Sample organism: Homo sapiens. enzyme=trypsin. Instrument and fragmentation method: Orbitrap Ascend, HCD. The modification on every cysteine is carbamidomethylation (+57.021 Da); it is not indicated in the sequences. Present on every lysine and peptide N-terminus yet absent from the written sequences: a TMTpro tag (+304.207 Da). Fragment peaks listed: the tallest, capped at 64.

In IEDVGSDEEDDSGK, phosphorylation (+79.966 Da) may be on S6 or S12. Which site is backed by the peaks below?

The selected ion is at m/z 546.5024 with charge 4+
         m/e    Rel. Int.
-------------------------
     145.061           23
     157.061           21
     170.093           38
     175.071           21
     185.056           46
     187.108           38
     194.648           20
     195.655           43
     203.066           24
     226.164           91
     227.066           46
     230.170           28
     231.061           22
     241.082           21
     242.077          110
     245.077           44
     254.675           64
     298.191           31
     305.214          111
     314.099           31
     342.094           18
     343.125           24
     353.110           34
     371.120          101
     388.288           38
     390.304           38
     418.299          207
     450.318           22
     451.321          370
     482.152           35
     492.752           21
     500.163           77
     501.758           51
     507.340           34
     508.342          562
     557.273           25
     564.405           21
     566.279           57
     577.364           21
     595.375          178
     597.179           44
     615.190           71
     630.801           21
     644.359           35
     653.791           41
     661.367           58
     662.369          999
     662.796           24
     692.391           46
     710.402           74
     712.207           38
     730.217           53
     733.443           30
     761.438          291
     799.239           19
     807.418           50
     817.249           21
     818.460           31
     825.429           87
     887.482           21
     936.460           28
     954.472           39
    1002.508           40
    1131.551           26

Modification at S6 explains y3+ at 595.375, y4+ at 710.402 and y5+ at 825.429; modification at S12 does not. The modification is located at S6, i.e. IEDVGS[+79.9663]DEEDDSGK.

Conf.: 99%
Annotation:
145.061,int(SG)
175.071,int(DS-CO)
185.056,int(DS-H2O)
203.066,int(DS)
226.164,y1++
227.066,int(ED-H2O)
231.061,int(DD)
245.077,int(ED)
254.675,y2++
298.191,y3++
305.214,whole tag
390.304,a1+
418.299,b1+
451.321,y1+
508.342,y2+
577.364,y3-H2O+
595.375,y3+
644.359,b3-H2O+
662.369,b3+
662.796,y10-H3PO4++
692.391,y4-H2O+
710.402,y4+
733.443,a4+
761.438,b4+
807.418,y5-H2O+
818.460,b5+
825.429,y5+
887.482,b6-H3PO4+
936.460,y6-H2O+
954.472,y6+
1002.508,b7-H3PO4+
1131.551,b8-H3PO4+